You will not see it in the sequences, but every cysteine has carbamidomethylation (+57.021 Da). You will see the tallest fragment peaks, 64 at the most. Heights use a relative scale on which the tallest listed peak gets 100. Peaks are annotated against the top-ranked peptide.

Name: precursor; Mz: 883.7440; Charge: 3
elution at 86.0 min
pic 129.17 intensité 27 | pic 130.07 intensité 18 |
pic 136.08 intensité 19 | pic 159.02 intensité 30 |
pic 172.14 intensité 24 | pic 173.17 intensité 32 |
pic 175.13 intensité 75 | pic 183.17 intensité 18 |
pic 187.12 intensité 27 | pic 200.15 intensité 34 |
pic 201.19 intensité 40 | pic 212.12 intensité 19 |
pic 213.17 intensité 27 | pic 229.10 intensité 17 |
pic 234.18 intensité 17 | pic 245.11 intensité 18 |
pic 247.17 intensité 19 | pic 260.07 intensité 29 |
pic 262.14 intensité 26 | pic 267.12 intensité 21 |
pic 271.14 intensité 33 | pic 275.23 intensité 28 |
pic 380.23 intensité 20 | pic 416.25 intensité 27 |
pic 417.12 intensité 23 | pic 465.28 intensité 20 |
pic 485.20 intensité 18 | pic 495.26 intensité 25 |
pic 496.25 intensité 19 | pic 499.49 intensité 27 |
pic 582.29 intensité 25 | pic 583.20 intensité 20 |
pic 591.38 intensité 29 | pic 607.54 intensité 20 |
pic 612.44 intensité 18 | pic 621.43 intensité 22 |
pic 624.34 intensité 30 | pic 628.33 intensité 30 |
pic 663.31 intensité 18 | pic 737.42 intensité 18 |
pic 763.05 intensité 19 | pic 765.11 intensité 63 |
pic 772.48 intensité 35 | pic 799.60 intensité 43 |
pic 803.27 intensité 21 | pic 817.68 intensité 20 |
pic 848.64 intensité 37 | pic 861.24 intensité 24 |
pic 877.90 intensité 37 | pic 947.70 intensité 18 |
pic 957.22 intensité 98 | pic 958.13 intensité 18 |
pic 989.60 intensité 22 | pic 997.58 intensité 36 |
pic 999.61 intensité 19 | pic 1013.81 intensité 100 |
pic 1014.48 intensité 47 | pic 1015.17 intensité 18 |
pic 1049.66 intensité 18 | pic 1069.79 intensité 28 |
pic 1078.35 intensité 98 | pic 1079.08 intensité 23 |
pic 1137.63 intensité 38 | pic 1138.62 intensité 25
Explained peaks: 175.13 is y1 +R, 591.38 is y10 2+, 763.05 is y13 2+ +NND, 957.22 is y17 2+, 1013.81 is y18 2+ +L, 1078.35 is y19 2+ +E, 765.11 is y20 3+ +H, 245.11 is b2 +ED, 495.26 is b4 +IH, 624.34 is b5 +E, 737.42 is b6 +L, 877.90 is parent-H2O 3+
Proposed sequence: EDIHELFAAVNNDTDRDVASFDR
Estimated confidence: 90%
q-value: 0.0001 | Organism: Mycolicibacterium smegmatis | Neutral mass: 2648.210 Da | Residues the ladder does not order: E1-D2, F7-V10, N11-D13, T14-D22

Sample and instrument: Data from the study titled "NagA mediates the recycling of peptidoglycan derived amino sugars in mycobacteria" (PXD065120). The origin of the sample is Mycolicibacterium smegmatis. Sample details: material: whole cells; medium: Middlebrook 7H9; time: mid-exponential phase (OD600 0.8); genotype: wild type. Proteolysis was carried out with trypsin. Acquisition instrument: Orbitrap Fusion. The fragment scans are low resolution (about ±0.5 m/z).